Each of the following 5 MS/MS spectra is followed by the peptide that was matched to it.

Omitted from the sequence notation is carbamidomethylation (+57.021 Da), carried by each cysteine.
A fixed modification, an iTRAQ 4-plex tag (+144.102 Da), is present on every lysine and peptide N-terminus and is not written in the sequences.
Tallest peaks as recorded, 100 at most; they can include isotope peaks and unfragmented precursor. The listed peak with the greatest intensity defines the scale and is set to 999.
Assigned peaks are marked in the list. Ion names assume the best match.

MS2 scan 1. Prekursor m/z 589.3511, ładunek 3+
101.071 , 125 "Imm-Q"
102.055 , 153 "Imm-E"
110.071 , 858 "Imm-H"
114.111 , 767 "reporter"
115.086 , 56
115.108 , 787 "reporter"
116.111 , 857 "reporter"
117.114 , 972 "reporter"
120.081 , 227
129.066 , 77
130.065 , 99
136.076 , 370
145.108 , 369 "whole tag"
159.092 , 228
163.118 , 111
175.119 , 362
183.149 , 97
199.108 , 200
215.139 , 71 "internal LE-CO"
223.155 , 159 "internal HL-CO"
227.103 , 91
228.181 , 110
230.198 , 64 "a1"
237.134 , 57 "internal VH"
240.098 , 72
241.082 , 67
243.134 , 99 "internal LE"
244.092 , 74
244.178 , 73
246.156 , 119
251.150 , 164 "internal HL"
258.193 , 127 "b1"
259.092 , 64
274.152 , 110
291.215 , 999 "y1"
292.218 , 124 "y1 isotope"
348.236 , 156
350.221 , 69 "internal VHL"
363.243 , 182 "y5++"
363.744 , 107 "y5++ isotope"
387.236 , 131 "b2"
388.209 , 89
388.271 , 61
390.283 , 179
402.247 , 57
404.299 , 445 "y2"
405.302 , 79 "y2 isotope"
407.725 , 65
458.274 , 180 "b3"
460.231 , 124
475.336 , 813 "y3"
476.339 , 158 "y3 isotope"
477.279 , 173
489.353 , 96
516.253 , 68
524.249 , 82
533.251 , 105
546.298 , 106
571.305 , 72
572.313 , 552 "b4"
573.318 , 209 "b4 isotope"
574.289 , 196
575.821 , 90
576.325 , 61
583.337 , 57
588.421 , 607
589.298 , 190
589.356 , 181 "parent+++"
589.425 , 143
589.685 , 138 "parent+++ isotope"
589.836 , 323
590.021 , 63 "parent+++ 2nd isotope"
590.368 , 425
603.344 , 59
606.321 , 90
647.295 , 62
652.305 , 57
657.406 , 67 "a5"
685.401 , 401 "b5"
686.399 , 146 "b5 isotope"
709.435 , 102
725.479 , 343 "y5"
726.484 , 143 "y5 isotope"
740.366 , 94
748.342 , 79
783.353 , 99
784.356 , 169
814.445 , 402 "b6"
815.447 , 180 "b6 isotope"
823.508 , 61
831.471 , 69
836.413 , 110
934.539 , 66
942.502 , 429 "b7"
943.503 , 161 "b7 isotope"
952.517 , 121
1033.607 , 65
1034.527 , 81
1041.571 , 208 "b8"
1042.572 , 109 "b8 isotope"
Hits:
1) LEANLEQVHLALK, 99%
Precursor error: -1.5 ppm; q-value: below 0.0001

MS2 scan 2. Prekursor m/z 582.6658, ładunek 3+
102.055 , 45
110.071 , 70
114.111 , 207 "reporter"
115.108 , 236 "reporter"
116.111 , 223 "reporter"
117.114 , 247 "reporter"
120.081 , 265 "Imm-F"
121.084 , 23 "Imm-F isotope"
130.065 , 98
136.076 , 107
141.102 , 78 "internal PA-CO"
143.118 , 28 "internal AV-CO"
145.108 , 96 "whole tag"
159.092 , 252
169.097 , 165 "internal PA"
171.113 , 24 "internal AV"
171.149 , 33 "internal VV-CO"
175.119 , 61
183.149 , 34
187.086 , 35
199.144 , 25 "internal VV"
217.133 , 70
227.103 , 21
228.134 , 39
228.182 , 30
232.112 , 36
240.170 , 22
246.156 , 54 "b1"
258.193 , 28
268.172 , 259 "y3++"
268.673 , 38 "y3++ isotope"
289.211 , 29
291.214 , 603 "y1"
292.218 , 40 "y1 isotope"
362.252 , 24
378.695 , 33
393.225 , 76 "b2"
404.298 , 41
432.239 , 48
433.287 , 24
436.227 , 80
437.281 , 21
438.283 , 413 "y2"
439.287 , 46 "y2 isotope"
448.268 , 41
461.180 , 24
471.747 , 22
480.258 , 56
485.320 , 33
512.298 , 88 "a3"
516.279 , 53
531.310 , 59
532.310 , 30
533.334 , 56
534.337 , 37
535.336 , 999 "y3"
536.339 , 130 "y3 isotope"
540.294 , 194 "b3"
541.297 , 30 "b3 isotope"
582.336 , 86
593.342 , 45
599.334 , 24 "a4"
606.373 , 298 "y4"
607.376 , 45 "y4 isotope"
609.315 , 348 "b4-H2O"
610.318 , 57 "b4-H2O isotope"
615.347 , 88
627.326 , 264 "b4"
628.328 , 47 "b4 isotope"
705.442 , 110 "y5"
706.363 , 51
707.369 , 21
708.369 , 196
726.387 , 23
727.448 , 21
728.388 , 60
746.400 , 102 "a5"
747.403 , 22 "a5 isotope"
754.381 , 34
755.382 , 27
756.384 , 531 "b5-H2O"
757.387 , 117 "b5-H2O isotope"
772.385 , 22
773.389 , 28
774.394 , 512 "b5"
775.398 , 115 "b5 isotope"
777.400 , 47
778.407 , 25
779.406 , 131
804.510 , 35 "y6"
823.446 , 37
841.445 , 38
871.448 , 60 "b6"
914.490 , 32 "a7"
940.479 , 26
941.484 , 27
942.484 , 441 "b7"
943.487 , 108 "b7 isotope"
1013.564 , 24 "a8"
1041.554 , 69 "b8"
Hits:
1) TFFSFPAVVAPFK, 99%
Precursor error: -2.3 ppm; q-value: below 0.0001

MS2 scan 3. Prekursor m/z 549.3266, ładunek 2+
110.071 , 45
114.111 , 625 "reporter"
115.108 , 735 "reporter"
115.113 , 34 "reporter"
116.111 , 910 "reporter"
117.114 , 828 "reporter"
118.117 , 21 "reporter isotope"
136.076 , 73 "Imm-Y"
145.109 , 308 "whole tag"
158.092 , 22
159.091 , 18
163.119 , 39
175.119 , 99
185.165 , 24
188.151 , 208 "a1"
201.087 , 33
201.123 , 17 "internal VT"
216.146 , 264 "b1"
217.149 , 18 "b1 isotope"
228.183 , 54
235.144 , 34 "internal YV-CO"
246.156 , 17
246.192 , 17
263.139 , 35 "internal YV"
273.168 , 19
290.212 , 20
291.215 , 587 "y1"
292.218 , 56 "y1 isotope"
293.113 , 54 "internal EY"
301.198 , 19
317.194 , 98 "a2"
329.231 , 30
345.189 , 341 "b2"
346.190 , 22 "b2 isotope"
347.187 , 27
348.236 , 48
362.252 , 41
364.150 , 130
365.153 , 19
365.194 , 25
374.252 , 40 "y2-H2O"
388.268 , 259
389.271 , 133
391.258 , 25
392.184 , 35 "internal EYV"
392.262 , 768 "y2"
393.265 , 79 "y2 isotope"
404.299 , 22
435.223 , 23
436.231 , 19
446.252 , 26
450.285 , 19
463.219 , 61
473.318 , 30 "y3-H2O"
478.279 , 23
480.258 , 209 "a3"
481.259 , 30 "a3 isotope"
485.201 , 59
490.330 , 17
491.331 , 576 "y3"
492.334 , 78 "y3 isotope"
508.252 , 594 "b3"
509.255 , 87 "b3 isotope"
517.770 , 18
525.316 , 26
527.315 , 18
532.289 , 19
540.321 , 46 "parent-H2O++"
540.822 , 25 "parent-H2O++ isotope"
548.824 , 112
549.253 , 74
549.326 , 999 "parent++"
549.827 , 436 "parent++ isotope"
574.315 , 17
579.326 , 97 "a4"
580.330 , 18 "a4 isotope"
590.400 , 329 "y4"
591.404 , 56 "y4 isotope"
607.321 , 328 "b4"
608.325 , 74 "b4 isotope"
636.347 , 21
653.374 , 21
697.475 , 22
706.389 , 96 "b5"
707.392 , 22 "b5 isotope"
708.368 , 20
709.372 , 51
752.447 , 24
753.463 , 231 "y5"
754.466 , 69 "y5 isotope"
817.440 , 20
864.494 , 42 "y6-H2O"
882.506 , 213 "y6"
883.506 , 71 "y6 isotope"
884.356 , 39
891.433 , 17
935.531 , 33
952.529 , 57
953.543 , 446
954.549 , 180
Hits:
1) AEYVVTK, 99%
Precursor error: +1.3 ppm; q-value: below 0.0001

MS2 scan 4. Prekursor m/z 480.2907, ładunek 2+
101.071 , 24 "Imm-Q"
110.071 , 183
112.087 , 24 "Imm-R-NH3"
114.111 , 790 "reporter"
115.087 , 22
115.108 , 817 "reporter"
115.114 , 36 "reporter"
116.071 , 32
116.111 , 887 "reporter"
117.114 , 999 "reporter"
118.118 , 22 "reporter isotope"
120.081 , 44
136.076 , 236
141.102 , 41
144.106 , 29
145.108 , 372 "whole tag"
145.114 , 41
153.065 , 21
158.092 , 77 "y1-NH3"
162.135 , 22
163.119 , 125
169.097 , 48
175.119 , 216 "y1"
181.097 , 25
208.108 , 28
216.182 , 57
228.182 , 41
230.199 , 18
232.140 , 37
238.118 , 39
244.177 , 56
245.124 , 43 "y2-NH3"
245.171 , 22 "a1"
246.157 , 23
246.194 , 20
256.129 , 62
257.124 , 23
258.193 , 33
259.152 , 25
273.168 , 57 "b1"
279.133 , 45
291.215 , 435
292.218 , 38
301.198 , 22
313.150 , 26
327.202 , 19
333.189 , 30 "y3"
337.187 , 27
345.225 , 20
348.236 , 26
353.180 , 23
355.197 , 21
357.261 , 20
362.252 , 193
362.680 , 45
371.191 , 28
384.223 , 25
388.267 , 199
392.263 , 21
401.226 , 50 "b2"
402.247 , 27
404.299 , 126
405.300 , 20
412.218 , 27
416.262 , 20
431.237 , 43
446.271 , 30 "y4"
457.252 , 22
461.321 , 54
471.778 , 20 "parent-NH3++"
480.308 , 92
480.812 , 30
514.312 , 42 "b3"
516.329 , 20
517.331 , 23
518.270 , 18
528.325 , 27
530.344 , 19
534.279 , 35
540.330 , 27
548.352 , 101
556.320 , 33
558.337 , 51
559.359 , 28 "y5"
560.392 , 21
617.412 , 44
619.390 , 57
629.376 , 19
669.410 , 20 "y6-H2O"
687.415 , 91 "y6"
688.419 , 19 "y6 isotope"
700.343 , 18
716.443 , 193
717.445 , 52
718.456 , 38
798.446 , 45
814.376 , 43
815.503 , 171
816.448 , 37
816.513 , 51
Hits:
1) QQILASR, 95%
Precursor error: -1.4 ppm; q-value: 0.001

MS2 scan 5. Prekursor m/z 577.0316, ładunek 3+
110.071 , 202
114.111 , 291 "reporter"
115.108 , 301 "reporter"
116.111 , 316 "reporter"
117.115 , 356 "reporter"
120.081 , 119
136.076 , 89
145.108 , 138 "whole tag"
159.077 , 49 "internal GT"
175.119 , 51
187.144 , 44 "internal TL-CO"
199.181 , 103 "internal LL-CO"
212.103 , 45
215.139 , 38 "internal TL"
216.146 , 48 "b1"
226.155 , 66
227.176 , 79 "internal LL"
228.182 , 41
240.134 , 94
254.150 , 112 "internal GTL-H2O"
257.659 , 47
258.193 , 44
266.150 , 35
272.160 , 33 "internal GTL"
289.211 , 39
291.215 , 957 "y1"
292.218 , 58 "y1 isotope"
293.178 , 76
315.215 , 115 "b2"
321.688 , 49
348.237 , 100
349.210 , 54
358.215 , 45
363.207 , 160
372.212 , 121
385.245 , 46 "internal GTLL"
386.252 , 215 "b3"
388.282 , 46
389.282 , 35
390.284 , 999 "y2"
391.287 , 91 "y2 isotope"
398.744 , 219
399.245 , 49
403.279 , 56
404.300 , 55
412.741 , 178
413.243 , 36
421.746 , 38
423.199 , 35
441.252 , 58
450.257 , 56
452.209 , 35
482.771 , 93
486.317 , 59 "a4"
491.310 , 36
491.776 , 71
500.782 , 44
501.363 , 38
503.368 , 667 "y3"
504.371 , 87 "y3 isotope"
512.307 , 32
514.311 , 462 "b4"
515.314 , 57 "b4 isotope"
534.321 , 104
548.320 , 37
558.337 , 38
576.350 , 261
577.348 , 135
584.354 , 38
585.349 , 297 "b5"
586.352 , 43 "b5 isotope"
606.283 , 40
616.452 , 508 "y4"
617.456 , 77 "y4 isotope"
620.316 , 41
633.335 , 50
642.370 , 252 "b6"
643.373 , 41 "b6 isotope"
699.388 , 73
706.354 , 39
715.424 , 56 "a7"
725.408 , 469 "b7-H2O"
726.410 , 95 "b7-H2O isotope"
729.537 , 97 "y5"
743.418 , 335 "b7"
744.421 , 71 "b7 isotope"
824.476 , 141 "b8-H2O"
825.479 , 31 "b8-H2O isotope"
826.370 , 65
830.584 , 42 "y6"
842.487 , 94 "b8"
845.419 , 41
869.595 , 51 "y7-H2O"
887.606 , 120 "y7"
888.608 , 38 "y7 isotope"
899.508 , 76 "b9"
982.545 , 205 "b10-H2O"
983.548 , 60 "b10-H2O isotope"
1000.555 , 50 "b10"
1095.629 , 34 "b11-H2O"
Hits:
1) AVAQAGTVGTLLIVK, 99%
Precursor error: -1.3 ppm; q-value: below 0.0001

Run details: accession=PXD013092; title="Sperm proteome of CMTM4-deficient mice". Sample organism: Mus musculus. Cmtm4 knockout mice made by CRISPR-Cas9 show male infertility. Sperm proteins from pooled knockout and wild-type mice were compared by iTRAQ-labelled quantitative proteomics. The sample: material: sperm; itraq mix: Cmtm4 knockout and wild type. Proteolytic enzyme: trypsin. The mass spectrometer used for acquisition was Q Exactive.